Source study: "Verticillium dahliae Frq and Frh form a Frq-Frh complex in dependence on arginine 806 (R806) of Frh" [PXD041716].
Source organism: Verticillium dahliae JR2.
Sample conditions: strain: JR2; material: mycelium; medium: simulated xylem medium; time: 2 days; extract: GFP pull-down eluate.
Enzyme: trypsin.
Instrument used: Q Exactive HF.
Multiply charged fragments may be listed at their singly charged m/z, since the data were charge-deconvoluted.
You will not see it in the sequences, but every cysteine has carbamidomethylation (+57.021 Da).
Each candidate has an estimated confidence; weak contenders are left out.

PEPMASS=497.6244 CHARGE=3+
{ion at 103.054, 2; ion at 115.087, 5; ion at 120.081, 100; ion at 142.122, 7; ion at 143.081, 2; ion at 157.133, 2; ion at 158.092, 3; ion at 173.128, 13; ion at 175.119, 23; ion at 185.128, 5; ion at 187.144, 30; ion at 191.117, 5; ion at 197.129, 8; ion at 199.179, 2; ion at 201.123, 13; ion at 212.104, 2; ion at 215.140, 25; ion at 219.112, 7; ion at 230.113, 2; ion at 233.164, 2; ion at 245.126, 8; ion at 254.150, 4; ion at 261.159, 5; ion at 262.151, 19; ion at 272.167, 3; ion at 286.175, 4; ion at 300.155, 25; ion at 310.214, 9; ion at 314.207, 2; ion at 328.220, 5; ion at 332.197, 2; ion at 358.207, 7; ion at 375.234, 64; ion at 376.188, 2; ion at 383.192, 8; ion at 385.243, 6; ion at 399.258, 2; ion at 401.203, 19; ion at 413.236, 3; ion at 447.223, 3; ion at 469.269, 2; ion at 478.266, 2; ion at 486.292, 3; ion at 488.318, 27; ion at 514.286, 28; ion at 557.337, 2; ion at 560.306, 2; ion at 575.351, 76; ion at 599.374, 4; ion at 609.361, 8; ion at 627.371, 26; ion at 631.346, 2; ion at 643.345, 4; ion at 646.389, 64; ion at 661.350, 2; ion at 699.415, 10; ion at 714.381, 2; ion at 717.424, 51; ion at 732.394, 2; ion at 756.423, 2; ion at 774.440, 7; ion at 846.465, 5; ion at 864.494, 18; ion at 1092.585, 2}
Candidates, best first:
- ITLADIFAASILSR, 0.99
Theoretical neutral mass: 1489.8504 Da
Error: +0.6 ppm
Share of listed intensity explained: 94%
Cleavages seen: 12 of 13
Protein: Elongation factor 1-gamma (BJF96_g5925, A0A2J8CL00)
Location: 155-168
Taxon: Verticillium dahliae
Observed mass: 1489.851 Da
Order taken from the database: I1-T2
Fragment ions: y1 +R 175.119 | y2 +S 262.151 | y3 +L 375.234 | y4 +I 488.318 | y5 +S 575.351 | y6 +A 646.389 | y7 +A 717.424 | y8 +F 864.494 | b2 +IT 215.140 | b3 +L 328.220 | b4 +A 399.258 | b5 +D 514.286 | b6 +I 627.371 | b7 +F 774.440 | y1-NH3 158.092 | y2-NH3 245.126 | y3-NH3 358.207 | y5-H2O 557.337 | y7-H2O 699.415 | b2-H2O 197.129 | b3-H2O 310.214 | b6-H2O 609.361 | b7-H2O 756.423 | a2 187.144 | a5 486.292 | a6 599.374 | int(AA-CO) 115.087 | int(AA) 143.081 | int(LA-CO) 157.133 | int(SI-CO) 173.128 | int(LA) 185.128 | int(FA-CO) 191.117 | int(SI) 201.123 | int(AAS-H2O) 212.104 | int(FA) 219.112 | int(AAS) 230.113 | int(IF-CO) 233.164 | int(IF) 261.159 | int(TLA) 286.175 | int(LAD) 300.155 | int(SIL) 314.207 | int(IFA) 332.197 | int(DIF) 376.188 | int(ASIL) 385.243 | int(TLAD) 401.203 | int(LADI) 413.236 | int(ADIF) 447.223 | imm. F 120.081